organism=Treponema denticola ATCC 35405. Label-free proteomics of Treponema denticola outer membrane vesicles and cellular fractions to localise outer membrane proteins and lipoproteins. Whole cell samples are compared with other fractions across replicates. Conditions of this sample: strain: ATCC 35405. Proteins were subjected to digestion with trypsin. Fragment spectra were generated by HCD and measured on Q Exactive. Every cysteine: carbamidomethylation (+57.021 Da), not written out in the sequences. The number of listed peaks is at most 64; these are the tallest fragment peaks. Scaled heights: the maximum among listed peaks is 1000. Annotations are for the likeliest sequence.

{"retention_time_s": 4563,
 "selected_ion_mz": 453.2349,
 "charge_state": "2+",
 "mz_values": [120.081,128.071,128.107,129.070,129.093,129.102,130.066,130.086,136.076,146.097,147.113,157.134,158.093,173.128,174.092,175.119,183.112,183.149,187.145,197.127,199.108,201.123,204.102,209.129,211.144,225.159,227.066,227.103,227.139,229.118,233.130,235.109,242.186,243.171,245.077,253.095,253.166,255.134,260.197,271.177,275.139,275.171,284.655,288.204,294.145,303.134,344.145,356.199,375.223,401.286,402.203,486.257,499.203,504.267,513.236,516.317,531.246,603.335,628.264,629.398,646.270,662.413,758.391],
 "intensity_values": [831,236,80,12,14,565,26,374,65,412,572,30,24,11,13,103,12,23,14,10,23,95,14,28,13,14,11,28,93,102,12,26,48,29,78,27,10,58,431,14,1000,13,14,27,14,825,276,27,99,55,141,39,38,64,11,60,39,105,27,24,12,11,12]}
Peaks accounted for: 147.11 -> y1 +K, 260.20 -> y2 +L, 375.22 -> y3 +D, 504.27 -> y4 +E, 603.34 -> y5 +V, 174.09 -> b1 +[Delta:H(2)C(2)]-F, 303.13 -> b2 +E, 402.20 -> b3 +V, 531.25 -> b4 +E, 646.27 -> b5 +D, 129.10 -> y1-H2O, 130.09 -> y1-NH3, 242.19 -> y2-H2O, 243.17 -> y2-NH3, 486.26 -> y4-H2O, 513.24 -> b4-H2O, 628.26 -> b5-H2O, 146.10 -> a1, 275.14 -> a2, 201.12 -> internal-EV-CO, 227.07 -> internal-ED-H2O, 229.12 -> internal-EV, 245.08 -> internal-ED, 344.15 -> internal-VED, 120.08 -> F immonium
Hits:
1. [Delta:H(2)C(2)]-FEVEDLK, 0.85
Mods: an acetaldehyde adduct on the N-terminus
Monoisotopic mass: 904.4542 Da
Cleavages seen: 6 of 6
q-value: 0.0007
Order not shown by the fragments: none